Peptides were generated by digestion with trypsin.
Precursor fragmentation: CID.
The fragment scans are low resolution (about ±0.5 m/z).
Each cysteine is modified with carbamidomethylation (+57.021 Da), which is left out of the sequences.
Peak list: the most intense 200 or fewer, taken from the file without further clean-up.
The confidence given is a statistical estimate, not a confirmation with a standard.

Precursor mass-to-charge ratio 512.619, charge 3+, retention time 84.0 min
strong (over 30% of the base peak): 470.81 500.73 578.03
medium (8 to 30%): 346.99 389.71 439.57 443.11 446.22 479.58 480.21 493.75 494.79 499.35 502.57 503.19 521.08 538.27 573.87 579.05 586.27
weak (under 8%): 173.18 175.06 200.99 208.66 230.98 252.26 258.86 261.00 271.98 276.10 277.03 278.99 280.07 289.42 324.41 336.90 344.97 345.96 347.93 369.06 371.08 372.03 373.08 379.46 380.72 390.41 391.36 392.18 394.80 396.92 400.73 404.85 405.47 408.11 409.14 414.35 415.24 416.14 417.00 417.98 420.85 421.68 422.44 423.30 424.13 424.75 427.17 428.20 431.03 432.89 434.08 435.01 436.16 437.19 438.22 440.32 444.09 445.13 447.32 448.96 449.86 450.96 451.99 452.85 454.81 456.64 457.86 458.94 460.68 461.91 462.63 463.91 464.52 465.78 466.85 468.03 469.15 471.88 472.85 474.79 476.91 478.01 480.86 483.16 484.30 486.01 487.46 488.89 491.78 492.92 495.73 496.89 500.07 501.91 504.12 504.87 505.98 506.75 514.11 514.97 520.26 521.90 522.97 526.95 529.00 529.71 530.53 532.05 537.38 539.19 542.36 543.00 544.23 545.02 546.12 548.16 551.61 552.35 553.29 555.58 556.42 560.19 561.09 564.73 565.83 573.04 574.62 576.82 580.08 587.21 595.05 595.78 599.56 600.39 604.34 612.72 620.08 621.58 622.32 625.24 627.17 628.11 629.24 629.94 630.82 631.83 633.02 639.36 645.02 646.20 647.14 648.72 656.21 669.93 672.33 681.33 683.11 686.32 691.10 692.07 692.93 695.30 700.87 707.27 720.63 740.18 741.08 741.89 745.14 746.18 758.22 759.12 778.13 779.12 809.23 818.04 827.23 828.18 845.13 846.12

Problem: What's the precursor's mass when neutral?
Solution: Mass (neutral) 1534.835 Da, computed as (m/z − 1.00728) × 3.

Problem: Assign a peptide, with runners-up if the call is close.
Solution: EFLAALLSLGSSATR (99%)

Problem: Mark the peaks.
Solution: y2+ (276.10), y3+ (346.99), b3-H2O+ (372.03), y8++ (389.71), y4+ (434.08), b4-H2O+ (443.11), b4-H2O+ iso1 (444.09), y9++ (446.22), b9-H2O++ (470.81), b9++ (479.58), y10-H2O++ (493.75), b10-H2O++ (499.35), y10++ (502.57), y5+ (521.08), y5+ iso1 (521.90), y11++ (538.27), y12++ (573.87), y6+ (578.03), y6+ iso1 (579.05), b12-H2O++ (586.27), b6-H2O+ (627.17), b6-H2O+ iso1 (628.11)

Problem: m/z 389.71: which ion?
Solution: The peak at m/z 389.71 is y8++: the last 8 residues (SLGSSATR), charge 2+.

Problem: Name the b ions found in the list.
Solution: b9.

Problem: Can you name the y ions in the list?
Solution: y2, y3, y4, y5, y6, y8, y9, y10, y11 and y12.

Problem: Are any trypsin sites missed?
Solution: No site was missed.